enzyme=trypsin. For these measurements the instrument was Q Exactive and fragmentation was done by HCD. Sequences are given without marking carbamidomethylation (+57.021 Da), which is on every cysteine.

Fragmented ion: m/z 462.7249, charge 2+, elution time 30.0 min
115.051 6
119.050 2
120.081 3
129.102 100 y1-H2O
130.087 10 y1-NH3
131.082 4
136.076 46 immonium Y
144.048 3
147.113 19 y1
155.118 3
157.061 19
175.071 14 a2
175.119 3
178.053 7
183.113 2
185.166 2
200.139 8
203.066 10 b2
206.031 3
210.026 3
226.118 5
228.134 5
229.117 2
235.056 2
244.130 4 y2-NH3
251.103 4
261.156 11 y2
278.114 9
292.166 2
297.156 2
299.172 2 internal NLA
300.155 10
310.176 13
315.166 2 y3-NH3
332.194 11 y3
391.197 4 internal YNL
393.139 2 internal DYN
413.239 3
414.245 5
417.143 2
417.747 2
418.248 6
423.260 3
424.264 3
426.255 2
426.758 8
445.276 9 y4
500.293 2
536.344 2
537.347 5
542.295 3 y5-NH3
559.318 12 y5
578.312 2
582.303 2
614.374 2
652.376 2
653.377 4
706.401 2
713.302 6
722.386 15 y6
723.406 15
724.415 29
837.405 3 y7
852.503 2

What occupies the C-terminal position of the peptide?
Lysine (K).

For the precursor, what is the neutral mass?
It comes to 923.435 Da, via (m/z − 1.00728) × 2.

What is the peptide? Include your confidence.
SDYNLANK
Confidence in the match: very high, 99%
Other contenders: none in contention